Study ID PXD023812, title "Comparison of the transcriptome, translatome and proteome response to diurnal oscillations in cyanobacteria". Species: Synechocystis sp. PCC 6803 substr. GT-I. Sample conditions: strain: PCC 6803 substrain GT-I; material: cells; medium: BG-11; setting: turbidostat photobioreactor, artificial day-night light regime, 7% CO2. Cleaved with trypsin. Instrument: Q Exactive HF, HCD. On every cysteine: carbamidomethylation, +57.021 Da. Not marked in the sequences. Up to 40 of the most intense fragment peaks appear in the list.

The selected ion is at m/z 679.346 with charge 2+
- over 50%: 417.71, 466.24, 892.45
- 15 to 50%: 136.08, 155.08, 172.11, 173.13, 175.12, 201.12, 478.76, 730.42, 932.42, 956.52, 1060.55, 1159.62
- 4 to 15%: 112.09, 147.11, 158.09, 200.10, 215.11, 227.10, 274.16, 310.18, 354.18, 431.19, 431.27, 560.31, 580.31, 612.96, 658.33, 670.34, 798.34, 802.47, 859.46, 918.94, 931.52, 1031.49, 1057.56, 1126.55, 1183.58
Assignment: [Gln->pyro-Glu]-QVVVDRPDYAGR (very likely)
Chemical formula: C59H92N18O19 | Calculated monoisotopic mass: 1356.6786 Da | Matched intensity: 52% | Backbone bonds with an ion: 5 of 11 | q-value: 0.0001 | Source protein: ATP-dependent zinc metalloprotease FtsH 3 (ftsH3, P72991) | Location: 325-336 | Neutral mass: 1356.677 Da
Peaks accounted for: 112.09 (R-17 immonium), 136.08 (Y immonium), 158.09 (y1-17), 175.12 (y1), 215.11 (y2-17), 310.18 (b3), 417.71 (y7(2+)), 466.24 (y4), 670.34 (precursor-18(2+)), 892.45 (b8), 932.42 (y8-17), 1031.49 (y9-17), 1126.55 (b10), 1183.58 (b11)
Probable co-eluting peptide: QAPGFEEGYTPEGIEAGRK, charge 3, m/z 679.33; its peaks: 147.11 (y1), 200.10 (b2), 354.18 (b4), 431.27 (y4), 560.31 (y5), 730.42 (y7), 859.46 (y8), 956.52 (y9), 1057.56 (y10)